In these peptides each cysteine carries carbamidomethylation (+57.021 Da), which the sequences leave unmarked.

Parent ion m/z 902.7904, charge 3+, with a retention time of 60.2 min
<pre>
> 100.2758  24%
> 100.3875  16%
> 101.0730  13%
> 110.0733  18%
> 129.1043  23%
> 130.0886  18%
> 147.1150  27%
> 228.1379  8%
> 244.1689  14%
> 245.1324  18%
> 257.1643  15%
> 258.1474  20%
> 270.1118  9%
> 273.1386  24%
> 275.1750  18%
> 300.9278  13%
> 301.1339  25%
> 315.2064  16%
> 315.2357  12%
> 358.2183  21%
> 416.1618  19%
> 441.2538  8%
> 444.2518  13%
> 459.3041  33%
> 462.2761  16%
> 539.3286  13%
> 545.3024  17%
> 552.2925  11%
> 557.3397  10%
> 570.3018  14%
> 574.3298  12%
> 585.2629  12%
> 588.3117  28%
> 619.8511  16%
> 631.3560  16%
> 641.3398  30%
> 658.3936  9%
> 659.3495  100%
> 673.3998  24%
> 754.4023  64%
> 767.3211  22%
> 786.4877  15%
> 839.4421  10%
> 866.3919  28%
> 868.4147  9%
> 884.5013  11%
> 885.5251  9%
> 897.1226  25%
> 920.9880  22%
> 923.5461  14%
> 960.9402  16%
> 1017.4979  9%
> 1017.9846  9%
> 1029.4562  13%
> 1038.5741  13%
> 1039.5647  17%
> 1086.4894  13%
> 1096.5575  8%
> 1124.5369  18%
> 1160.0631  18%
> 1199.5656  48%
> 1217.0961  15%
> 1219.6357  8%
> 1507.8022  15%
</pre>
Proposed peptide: NWDVDHVYGLPGDSIDHIVDALQK, confident, 99%
Mods: none; Formula: C121H180N32O39; Calculated mass: 2705.3085 Da; Precursor mass error: +15.1 ppm; Intensity explained: 57%; Cleavages seen: 17 of 23; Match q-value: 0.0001; Observed mass: 2705.349 Da; Residues whose order the peaks leave open: N1-W2, V4-H6, P11-D13, S14-I15
Labelled peaks: [(147.12, "y1"), (275.18, "y2"), (459.30, "y4"), (574.33, "y5"), (673.40, "y6"), (786.49, "y7"), (923.55, "y8"), (462.28, "y8 2+"), (1038.57, "y9"), (619.85, "y11 2+"), (1507.80, "y14"), (754.40, "y14 2+"), (920.99, "y17 2+"), (301.13, "b2"), (416.16, "b3"), (767.32, "b6"), (866.39, "b7"), (1029.46, "b8"), (1086.49, "b9"), (1199.57, "b10"), (960.94, "b17 2+"), (1124.54, "b20 2+"), (1160.06, "b21 2+"), (129.10, "y1-H2O"), (130.09, "y1-NH3"), (257.16, "y2-H2O"), (258.15, "y2-NH3"), (273.14, "a2"), (897.12, "precursor-NH3 3+"), (270.11, "int PGD"), (585.26, "int PGDSID"), (101.07, "imm(Q)"), (110.07, "imm(H)")]

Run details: Digestion was done with trypsin. Measured on Q Exactive HF-X (HCD).